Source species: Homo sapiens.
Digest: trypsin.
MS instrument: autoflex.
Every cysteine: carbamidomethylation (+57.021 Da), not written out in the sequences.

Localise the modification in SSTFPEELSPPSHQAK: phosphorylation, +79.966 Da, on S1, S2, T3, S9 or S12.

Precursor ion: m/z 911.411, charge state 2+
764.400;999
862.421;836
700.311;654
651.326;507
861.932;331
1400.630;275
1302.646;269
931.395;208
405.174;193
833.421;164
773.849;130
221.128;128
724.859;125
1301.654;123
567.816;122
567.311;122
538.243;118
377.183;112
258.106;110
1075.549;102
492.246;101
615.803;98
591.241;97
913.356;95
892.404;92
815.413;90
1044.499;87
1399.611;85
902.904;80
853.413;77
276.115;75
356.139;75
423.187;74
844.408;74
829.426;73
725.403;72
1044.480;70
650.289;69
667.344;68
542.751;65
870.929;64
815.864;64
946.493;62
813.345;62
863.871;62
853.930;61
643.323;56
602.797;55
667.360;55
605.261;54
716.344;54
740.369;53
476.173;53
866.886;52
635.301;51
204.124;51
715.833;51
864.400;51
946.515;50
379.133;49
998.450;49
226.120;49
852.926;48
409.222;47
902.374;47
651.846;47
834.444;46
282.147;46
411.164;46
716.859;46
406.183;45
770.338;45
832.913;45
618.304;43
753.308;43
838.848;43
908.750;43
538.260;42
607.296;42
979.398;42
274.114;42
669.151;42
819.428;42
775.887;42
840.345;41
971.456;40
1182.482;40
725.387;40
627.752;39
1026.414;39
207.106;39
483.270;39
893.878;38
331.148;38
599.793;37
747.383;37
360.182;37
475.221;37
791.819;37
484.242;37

The modification is located at S9, i.e. SSTFPEELS[Phospho]PPSHQAK. For y6 at 667.360 and y7 at 764.400, S9 gives a match and placement on S12 gives none. S9, not T3, is consistent with y12 2+ at 700.311, y13 2+ at 773.849 and y8 at 931.395. Looking at y12 2+ at 700.311, y13 2+ at 773.849 and y8 at 931.395, the match is with S9, not with S2.

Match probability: 0.99
Annotated peaks: b3-H2O = 258.106; b3 = 276.115; b4-H2O = 405.174; b4 = 423.187; y4 = 483.270; y11-H3PO4 2+ = 602.797; y12-H3PO4 2+ = 651.326; y6 = 667.360; y12 2+ = 700.311; y13-H3PO4 2+ = 724.859; y7-NH3 = 747.383; y7 = 764.400; y13 2+ = 773.849; y14-NH3 2+ = 815.864; y8-H3PO4 = 833.421; p-H3PO4 2+ = 862.421; p-NH3 2+ = 902.904; y8 = 931.395; y9-H3PO4 = 946.515; y9 = 1044.480; y10-H3PO4 = 1075.549; y12-H3PO4 = 1301.654; y12 = 1399.611